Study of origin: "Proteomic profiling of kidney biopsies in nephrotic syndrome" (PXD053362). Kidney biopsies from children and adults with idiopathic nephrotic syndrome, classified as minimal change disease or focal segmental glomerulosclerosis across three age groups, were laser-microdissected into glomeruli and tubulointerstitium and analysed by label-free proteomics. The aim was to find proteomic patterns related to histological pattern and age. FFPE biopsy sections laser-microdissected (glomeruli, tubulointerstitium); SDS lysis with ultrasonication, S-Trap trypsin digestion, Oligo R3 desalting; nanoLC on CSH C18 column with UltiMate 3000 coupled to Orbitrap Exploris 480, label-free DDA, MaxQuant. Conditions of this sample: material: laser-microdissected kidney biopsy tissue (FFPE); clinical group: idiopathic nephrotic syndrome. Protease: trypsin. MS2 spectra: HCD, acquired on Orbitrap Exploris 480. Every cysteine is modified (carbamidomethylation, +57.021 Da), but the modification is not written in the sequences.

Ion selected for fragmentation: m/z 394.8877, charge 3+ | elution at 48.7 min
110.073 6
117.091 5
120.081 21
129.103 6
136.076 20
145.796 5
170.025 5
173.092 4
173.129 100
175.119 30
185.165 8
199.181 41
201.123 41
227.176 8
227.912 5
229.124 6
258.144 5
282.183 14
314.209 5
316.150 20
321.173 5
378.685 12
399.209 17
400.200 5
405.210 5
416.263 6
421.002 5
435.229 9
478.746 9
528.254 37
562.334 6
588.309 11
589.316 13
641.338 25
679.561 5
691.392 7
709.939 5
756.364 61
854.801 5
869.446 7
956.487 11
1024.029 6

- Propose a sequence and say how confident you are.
  ILSLDIESHR (confident, 99%)

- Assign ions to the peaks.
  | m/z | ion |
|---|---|
| 175.119 | y1 |
| 399.209 | y3 |
| 528.254 | y4 |
| 641.338 | y5 |
| 321.173 | y5²⁺ |
| 756.364 | y6 |
| 378.685 | y6²⁺ |
| 869.446 | y7 |
| 435.229 | y7²⁺ |
| 956.487 | y8 |
| 478.746 | y8²⁺ |
| 227.176 | b2 |
| 314.209 | b3 |
| 199.181 | a2 |
| 173.129 | int LS-CO |
| 201.123 | int LS |
| 316.150 | int SLD |
| 110.073 | immonium H |

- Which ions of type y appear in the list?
  y1, y3, y4, y5, y6, y7 and y8.

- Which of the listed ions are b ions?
  b2 and b3.

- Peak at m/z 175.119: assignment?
  For m/z 175.119, the assignment is y1: the last residue (R), charge 1+.

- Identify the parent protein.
  Cubilin (CUBN, O60494), residues 2021 to 2030.